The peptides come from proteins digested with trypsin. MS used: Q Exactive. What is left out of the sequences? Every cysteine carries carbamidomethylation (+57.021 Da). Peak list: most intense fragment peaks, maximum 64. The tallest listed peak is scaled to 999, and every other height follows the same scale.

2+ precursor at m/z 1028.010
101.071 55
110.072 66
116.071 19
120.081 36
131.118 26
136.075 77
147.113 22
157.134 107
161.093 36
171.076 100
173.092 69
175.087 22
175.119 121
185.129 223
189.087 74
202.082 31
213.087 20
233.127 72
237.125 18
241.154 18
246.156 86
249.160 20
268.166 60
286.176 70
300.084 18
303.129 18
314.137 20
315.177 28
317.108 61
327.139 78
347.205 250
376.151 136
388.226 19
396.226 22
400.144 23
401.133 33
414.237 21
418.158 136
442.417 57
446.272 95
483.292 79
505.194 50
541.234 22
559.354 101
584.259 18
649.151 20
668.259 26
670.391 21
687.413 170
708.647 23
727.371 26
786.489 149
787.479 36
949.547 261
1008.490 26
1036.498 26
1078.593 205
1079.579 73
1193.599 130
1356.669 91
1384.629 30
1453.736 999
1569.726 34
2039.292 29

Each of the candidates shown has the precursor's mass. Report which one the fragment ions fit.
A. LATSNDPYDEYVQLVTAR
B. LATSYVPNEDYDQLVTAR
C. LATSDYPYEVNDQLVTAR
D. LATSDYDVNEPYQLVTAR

Answer: A
b and y ions matched in the spectrum: 15 for A, 8 for B, 8 for C and 8 for D.

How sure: almost certain
What each peak is:
m/z 101.071: Q immonium
m/z 136.075: Y immonium
m/z 157.134: a2
m/z 161.093: int. TS-CO
m/z 171.076: int. TS-H2O
m/z 173.092: int. AT
m/z 175.119: y1
m/z 185.129: b2
m/z 189.087: int. TS
m/z 202.082: int. SN
m/z 213.087: int. DP
m/z 246.156: y2
m/z 268.166: b3-H2O
m/z 286.176: b3
m/z 303.129: int. TSN
m/z 317.108: int. SND
m/z 347.205: y3
m/z 376.151: int. DPY
m/z 418.158: int. TSND
m/z 446.272: y4
m/z 505.194: int. PYDE
m/z 559.354: y5
m/z 584.259: b6-H2O
m/z 668.259: int. PYDEY
m/z 670.391: y6-NH3
m/z 687.413: y6
m/z 727.371: y12²⁺
m/z 786.489: y7
m/z 949.547: y8
m/z 1078.593: y9
m/z 1193.599: y10
m/z 1356.669: y11
m/z 1453.736: y12